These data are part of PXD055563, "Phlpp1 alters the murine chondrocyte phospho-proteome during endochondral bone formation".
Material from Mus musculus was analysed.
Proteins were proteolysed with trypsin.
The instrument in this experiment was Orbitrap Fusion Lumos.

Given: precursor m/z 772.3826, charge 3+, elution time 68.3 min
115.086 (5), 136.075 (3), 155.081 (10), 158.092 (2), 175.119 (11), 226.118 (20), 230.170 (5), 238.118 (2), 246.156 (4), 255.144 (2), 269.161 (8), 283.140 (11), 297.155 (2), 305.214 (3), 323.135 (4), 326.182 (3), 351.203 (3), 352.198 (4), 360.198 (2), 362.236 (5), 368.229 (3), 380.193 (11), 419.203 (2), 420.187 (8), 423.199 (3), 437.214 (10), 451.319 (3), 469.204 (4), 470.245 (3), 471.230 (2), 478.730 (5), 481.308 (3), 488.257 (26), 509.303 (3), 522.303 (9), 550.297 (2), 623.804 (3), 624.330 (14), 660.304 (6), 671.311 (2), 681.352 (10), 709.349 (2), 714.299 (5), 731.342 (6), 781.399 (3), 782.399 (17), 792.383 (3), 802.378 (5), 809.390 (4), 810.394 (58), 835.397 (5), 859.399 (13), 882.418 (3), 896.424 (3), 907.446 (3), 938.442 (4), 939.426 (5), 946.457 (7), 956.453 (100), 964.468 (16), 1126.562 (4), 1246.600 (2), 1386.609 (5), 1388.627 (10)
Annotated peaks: 175.12 y1 | 360.20 y3 | 488.26 y4 | 660.30 y6 | 731.34 y7 | 802.38 y8 | 859.40 y9 | 956.45 y10 | 478.73 y10++ | 1126.56 y12 | 362.24 b1 | 509.30 b2 | 624.33 b3 | 681.35 b4 | 810.39 b5 | 907.45 b6 | 964.47 b7 | 1246.60 b10 | 158.09 y1-NH3 | 470.25 y4-H2O | 471.23 y4-NH3 | 938.44 y10-H2O | 939.43 y10-NH3 | 809.39 y17-NH3++ | 792.38 b5-H2O | 946.46 b7-H2O | 481.31 a2 | 782.40 a5 | 155.08 int. PG | 226.12 int. PQ | 283.14 int. GPQ | 297.16 int. PGAA | 380.19 int. PGPQ | 437.21 int. PGPQG | 469.20 int. PGAAGD | 550.30 int. PGPQGI | 305.21 tag ion
Top hit: [TMTpro]-GFDGEPGPQGIPGAAGDQGQR
Assignment confidence: 0.99
Modified residues: a TMTpro tag on the N-terminus
Molecular formula: C92[13C]7H152N28[15N]2O34
Precursor error: -0.1 ppm
Source protein: Collagen alpha-1(IX) chain (Col9a1, Q05722)
Protein positions: 487-507
Organism: Mus musculus
Observed mass: 2314.126 Da